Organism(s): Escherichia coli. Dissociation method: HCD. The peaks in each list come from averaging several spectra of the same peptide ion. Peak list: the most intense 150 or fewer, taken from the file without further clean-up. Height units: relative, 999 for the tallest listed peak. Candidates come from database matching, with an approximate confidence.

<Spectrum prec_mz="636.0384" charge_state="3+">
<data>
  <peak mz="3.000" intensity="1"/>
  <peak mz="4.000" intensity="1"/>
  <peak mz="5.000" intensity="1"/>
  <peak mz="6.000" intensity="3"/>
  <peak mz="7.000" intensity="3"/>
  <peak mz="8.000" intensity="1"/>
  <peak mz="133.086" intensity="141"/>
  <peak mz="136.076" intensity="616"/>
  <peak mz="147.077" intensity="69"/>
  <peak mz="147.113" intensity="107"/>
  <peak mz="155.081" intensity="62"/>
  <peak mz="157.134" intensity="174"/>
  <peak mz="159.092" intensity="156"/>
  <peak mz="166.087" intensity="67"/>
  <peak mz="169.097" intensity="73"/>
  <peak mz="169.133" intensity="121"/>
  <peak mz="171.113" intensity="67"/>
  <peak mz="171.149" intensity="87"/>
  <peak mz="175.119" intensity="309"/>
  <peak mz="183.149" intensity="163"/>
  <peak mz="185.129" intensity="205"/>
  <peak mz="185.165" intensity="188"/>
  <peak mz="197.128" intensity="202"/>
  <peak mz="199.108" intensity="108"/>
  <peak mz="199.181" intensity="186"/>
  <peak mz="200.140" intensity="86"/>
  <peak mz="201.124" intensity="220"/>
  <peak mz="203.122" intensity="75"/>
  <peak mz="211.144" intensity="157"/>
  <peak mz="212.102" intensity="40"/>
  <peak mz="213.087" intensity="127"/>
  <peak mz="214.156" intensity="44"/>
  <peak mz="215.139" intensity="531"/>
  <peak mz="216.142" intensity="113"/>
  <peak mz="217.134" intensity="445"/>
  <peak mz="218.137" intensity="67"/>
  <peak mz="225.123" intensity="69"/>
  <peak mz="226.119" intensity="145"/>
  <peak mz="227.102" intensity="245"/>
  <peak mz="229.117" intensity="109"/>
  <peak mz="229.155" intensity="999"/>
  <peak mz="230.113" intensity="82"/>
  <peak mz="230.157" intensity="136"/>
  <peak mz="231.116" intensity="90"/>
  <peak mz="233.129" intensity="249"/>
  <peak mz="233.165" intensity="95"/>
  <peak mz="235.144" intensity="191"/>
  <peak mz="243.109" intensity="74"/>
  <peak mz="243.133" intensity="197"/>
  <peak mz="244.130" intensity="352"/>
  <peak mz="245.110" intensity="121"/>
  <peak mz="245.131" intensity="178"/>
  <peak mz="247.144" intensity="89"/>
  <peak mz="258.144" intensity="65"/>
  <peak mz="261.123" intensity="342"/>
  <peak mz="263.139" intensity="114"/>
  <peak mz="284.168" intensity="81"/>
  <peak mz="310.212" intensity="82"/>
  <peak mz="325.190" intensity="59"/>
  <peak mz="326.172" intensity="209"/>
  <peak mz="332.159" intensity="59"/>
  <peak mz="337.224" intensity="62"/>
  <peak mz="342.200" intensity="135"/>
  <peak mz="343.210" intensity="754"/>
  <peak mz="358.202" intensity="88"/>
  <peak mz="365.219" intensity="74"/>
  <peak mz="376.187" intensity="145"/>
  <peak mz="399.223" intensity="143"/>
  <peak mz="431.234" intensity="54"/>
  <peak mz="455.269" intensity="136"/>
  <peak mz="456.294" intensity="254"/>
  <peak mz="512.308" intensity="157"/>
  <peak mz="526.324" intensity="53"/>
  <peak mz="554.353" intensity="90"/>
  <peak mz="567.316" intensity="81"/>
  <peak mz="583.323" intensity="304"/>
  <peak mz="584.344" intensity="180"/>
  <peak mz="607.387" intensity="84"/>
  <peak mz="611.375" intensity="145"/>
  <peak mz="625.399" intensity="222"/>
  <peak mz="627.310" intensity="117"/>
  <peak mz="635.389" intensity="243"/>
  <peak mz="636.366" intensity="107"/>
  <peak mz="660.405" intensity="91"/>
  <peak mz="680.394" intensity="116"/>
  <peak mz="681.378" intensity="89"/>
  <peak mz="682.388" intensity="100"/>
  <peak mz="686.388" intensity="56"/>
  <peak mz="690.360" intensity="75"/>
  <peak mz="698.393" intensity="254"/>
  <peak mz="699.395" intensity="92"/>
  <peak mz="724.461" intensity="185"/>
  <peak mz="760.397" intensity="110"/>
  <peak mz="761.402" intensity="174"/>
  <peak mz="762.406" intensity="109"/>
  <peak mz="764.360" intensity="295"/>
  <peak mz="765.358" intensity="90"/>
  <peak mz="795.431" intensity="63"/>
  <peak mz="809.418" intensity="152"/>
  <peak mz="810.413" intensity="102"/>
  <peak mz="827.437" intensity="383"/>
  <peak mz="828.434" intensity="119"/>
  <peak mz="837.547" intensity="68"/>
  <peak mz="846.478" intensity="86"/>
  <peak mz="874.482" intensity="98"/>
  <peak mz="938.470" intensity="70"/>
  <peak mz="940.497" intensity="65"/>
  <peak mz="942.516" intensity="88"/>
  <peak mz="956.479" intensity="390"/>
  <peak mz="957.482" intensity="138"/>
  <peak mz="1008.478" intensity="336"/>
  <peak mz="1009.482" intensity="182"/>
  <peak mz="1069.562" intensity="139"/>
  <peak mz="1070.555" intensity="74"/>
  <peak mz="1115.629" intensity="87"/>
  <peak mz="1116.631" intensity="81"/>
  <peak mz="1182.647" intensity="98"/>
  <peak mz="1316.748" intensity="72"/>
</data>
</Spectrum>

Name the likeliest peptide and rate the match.
LAVDLIVLLEENQIPAR (near certain, 99%)

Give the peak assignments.
a2+ at 157.13 | y1+ at 175.12 | b2+ at 185.13 | y5-NH3++ at 284.17 | int DLI at 342.20 | y3+ at 343.21 | b4+ at 399.22 | y4+ at 456.29 | b5+ at 512.31 | b6-H2O+ at 607.39 | b6+ at 625.40 | y6+ at 698.39 | y6+ 13C at 699.40 | b7+ at 724.46 | y7-H2O+ at 809.42 | y7-H2O+ 13C at 810.41 | y7+ at 827.44 | y7+ 13C at 828.43 | b8+ at 837.55 | y8-H2O+ at 938.47 | y8+ at 956.48 | y8+ 13C at 957.48 | y9+ at 1069.56 | y9+ 13C at 1070.56 | y10+ at 1182.65

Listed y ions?
y1, y3, y4, y6, y7, y8, y9 and y10.

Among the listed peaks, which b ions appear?
b2, b4, b5, b6, b7 and b8.

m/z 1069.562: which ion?
The ion at m/z 1069.562 is y9+, corresponding to the last 9 residues (LEENQIPAR), charge 1+.